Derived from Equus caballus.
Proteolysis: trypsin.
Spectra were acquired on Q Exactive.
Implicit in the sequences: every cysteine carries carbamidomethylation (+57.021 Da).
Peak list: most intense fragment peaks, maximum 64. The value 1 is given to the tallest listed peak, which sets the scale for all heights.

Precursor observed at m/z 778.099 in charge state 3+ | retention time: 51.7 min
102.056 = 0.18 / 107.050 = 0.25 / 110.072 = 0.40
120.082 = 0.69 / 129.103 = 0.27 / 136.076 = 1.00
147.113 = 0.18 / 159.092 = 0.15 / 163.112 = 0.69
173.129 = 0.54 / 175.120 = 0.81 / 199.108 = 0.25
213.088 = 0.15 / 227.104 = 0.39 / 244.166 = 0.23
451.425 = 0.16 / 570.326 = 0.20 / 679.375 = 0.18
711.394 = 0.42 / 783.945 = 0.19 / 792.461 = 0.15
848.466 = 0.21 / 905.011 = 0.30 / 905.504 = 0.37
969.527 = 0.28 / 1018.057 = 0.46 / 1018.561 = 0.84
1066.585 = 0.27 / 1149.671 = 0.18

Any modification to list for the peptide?
No, none to report.

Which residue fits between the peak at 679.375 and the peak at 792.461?
The spacing comes out at 113.086. That corresponds to leucine or isoleucine (L/I), residue mass 113.084.

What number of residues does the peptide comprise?
The peptide is 19 residues long.

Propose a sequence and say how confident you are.
SLPPELEFNRPFILIIYDR
Confidence: 99%
Alternative assignments: none

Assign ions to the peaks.
Imm-E 102.056, Imm-F 120.082, Imm-Y 136.076, a2 173.129, y1 175.120, internal-PE-28 199.108, internal-PE 227.104, y5 679.375, y17(3+) 711.394, y12(2+) 783.945, y6 792.461, y13(2+) 848.466, y14(2+) 905.011, y15(2+) 969.527, y16(2+) 1018.057, y16(2+) 13C 1018.561, y17(2+) 1066.585, y9 1149.671